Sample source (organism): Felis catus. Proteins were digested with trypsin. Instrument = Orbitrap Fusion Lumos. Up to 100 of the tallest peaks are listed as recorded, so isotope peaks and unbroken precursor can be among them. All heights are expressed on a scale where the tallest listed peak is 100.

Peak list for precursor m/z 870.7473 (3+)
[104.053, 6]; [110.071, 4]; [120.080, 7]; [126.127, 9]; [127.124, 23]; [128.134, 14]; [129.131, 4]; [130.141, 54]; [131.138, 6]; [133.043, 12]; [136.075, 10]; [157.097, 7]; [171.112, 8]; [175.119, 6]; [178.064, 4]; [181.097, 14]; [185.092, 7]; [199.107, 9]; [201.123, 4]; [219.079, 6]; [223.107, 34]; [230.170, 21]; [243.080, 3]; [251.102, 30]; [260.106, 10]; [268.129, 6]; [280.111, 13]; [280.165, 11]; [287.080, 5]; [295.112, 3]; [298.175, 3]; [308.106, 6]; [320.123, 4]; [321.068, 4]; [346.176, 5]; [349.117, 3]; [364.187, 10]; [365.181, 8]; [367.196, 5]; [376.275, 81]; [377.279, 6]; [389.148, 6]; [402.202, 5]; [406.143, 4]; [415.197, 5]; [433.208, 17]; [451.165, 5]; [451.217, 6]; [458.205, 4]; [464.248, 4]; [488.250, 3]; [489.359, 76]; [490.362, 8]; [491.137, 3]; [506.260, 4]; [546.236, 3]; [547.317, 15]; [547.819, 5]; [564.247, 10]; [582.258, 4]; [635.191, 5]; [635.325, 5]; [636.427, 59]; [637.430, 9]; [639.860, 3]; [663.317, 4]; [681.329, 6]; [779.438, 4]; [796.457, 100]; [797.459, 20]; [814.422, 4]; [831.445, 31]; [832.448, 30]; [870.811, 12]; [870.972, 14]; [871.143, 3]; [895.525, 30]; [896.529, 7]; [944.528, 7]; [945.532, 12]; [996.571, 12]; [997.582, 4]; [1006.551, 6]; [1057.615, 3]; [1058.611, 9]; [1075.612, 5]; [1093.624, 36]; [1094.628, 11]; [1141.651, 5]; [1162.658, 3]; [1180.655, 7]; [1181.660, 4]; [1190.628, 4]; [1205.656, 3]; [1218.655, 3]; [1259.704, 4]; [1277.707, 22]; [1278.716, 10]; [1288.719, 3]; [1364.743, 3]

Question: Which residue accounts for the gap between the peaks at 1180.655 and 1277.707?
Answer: The residue matching the gap of 97.052 is proline (P), residue mass 97.053.

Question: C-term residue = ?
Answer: Lysine (K)

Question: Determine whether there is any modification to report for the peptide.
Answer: Yes, record carbamidomethylation on C9, carbamidomethylation on C10, carbamidomethylation on C18 and a TMT 6/10/11-plex tag on K21.

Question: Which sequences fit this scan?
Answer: {"SYLSMVGSC[Carbamidomethyl]C[Carbamidomethyl]TSPSPTVC[Carbamidomethyl]FLK[TMT6plex]": "99%"}

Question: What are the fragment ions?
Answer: imm(M) = 104.053 | imm(F) = 120.080 | tag reporter = 126.127 | tag reporter = 127.124 | tag reporter = 128.134 | tag reporter = 129.131 | tag reporter = 130.141 | tag reporter = 131.138 | imm(C(cam)) = 133.043 | imm(Y) = 136.075 | int VG = 157.097 | int PT-CO = 171.112 | int PT-H2O = 181.097 | int SP = 185.092 | int PT = 199.107 | int LS = 201.123 | int SM = 219.079 | a2 = 223.107 | whole tag = 230.170 | b2 = 251.102 | int VC[Carbamidomethyl] = 260.106 | int C[Carbamidomethyl]F-CO = 280.111 | int PTV-H2O = 280.165 | int PTV = 298.175 | int C[Carbamidomethyl]F = 308.106 | int C[Carbamidomethyl]C[Carbamidomethyl] = 321.068 | b3-H2O = 346.176 | int C[Carbamidomethyl]TS = 349.117 | b3 = 364.187 | y1 = 376.275 | y1 isotope = 377.279 | b4-H2O = 433.208 | b4 = 451.217 | int PTVC[Carbamidomethyl] = 458.205 | y2 = 489.359 | y2 isotope = 490.362 | y7++ = 547.317 | y7++ isotope = 547.819 | b5-H2O = 564.247 | b5 = 582.258 | y3 = 636.427 | y3 isotope = 637.430 | b6-H2O = 663.317 | b6 = 681.329 | y4-NH3 = 779.438 | y4 = 796.457 | y4 isotope = 797.459 | y5 = 895.525 | y5 isotope = 896.529 | y6 = 996.571 | y6 isotope = 997.582 | y7-H2O = 1075.612 | y7 = 1093.624 | y7 isotope = 1094.628 | y8 = 1180.655 | y8 isotope = 1181.660 | y9-H2O = 1259.704 | y9 = 1277.707 | y9 isotope = 1278.716 | y10 = 1364.743

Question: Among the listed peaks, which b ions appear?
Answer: b2, b3, b4, b5 and b6.

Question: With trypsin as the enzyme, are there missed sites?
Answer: There are none.

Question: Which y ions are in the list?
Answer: y1, y2, y3, y4, y5, y6, y7, y8, y9 and y10.